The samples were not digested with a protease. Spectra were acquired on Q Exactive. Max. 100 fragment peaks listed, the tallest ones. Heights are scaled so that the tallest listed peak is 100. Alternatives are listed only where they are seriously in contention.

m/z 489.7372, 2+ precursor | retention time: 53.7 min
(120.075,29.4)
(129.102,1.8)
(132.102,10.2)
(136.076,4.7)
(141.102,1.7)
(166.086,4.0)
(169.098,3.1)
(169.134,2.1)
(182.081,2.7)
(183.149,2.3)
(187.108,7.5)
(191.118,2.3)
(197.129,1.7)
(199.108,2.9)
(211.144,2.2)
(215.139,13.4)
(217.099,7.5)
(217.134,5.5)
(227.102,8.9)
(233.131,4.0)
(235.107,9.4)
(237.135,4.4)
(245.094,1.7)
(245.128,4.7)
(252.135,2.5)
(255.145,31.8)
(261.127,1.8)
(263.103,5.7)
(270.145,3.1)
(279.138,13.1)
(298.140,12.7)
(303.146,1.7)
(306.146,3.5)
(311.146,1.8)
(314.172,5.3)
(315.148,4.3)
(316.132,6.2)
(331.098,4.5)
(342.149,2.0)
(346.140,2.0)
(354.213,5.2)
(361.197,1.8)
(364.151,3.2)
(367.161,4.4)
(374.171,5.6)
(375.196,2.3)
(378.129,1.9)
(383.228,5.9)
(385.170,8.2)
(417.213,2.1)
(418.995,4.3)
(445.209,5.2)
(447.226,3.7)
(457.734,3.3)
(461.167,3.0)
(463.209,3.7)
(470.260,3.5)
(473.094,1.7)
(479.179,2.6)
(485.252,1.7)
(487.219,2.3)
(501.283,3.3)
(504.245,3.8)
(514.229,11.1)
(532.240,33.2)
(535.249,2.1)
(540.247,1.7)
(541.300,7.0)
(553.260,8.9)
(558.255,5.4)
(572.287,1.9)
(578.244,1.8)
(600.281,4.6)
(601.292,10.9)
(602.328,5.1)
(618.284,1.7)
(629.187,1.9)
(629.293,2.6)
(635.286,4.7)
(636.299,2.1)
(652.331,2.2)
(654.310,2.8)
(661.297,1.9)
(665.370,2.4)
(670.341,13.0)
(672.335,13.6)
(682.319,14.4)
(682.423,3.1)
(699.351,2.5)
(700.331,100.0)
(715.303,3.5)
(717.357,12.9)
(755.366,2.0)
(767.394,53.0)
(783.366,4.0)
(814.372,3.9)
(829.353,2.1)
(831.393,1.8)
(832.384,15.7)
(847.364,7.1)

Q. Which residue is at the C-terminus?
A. The residue is leucine or isoleucine (L/I).

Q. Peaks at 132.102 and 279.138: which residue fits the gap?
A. Subtraction gives 147.036, which matches the residue mass of methionine (M) with oxidation (147.035).

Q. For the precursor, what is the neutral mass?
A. 977.460 Da, which is the difference m/z − 1.00728 multiplied by 2.

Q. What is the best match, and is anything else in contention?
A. FPEASPAM(+15.99)L
Match confidence: 0.99
Could also be: none

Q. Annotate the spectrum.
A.
132.102 → y1
215.139 → y2-CH4SO
217.134 → a2
245.128 → b2
261.127 → y2-H2O
279.138 → y2
298.140 → internal-PEA
316.132 → internal-PAM(+15.99)
374.171 → b3
383.228 → y4-CH4SO
385.170 → internal-PEAS
417.213 → a4
445.209 → b4
447.226 → y4
457.734 → parent-CH4SO 2+
470.260 → y5-CH4SO
504.245 → a5
514.229 → b5-H2O
532.240 → b5
541.300 → y6-CH4SO
553.260 → internal-PEASPA
629.293 → b6
670.341 → y7-CH4SO
672.335 → a7
682.319 → b7-H2O
700.331 → b7
767.394 → y8-CH4SO
783.366 → b8-CH4SO
829.353 → b8-H2O
831.393 → y8
847.364 → b8

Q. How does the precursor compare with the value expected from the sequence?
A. The expected m/z is 489.7337, making the error +7.2 ppm.

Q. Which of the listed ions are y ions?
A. y1, y2, y4 and y8.